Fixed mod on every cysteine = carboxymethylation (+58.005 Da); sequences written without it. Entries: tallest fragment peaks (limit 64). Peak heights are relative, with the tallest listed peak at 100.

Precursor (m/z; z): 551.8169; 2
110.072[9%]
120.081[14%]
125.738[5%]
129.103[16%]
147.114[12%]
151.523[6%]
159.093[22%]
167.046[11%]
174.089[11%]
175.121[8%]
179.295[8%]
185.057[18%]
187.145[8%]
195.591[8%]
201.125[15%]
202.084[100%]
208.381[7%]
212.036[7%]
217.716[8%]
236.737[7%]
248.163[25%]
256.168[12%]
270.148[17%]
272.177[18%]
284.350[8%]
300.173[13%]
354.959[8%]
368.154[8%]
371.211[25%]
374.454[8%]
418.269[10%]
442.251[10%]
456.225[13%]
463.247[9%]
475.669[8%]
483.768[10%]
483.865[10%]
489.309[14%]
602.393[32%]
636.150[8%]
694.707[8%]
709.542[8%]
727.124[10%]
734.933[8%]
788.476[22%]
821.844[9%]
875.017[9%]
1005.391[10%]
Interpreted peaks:
| m/z | ion |
|---|---|
| 129.103 | y1-H2O |
| 147.114 | y1 |
| 159.093 | immonium W |
| 174.089 | a2 |
| 185.057 | b2-NH3 |
| 201.125 | internal-VT |
| 202.084 | b2 |
| 248.163 | y2 |
| 256.168 | internal-LAA |
| 272.177 | internal-IW-CO |
| 300.173 | internal-IW |
| 371.211 | internal-WLA |
| 418.269 | y4 |
| 442.251 | internal-WLAA |
| 489.309 | y5 |
| 602.393 | y6 |
| 788.476 | y7 |
Proposed peptide: SNIWLAAVTK - 99%
Mods: none
Error: +0.9 ppm
Backbone bonds with an ion: 7 of 9
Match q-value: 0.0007
Measured neutral mass: 1101.619 Da
Stretches of unproven order: S1-N2, A7-V8

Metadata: Sample organism: Homo sapiens. The digestion used trypsin. The measurements were made on Orbitrap Fusion.